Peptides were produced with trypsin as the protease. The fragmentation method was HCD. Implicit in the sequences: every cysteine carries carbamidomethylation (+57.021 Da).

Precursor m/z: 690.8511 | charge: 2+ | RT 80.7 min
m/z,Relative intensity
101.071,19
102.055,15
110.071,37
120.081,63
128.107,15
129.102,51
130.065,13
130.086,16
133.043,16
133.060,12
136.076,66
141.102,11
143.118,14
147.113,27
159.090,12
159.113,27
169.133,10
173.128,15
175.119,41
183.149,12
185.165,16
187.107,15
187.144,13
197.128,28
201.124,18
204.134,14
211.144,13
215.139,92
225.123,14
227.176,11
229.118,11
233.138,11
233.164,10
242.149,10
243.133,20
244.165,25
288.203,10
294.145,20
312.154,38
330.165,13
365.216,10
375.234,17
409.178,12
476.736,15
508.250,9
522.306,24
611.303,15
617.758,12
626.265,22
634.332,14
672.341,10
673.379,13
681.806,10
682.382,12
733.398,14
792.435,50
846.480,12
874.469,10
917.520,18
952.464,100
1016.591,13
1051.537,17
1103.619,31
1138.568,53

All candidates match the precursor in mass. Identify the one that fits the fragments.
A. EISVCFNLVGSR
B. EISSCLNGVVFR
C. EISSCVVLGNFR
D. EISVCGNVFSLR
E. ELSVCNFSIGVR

Answer: D

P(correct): 0.99
Annotation: y1 +R 175.12, y2 +L 288.20, y3 +S 375.23, y4 +F 522.31, y7 +GNV 792.44, y8 +C 952.46, y8 2+ 476.74, y9 +V 1051.54, y10 +S 1138.57, b2 +EI 243.13, b3 +S 330.17, b2-H2O 225.12, b3-H2O 312.15, a1 102.06, a2 215.14, int. SV-CO 159.11, int. IS-CO 173.13, int. SV 187.11, int. IS 201.12, Imm-F 120.08, Imm-C(cam) 133.04